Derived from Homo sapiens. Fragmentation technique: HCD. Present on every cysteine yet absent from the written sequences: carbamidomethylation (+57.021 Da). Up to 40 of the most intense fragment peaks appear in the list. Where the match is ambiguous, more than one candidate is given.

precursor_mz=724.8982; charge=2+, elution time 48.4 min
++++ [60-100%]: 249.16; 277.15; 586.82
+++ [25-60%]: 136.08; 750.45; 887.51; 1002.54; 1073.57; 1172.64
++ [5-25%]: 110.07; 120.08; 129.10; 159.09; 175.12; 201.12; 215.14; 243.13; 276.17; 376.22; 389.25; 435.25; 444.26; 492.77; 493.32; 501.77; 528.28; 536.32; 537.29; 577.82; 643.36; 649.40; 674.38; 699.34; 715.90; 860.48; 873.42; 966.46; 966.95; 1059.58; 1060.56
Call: YIVADHTLFLTR - 99%
PTMs: none; Elemental formula: C68H105N17O18; Theoretical neutral mass: 1447.7823 Da; Mass error: -0.3 ppm; Bond coverage: 11 of 11; Species: Homo sapiens; Precursor neutral mass: 1447.782 Da; Order not fixed by the main ion series: none
Peaks accounted for:
mz,ion
175.12,y1
276.17,y2
389.25,y3
536.32,y4
649.40,y5
750.45,y6
887.51,y7
444.26,y7^2
1002.54,y8
501.77,y8^2
1073.57,y9
537.29,y9^2
1172.64,y10
586.82,y10^2
643.36,y11^2
277.15,b2
376.22,b3
699.34,b6
435.25,y7-18^2
492.77,y8-18^2
528.28,y9-18^2
577.82,y10-18^2
249.16,a2
715.90,p-18^2
215.14,int. TL
110.07,imm. H
120.08,imm. F
136.08,imm. Y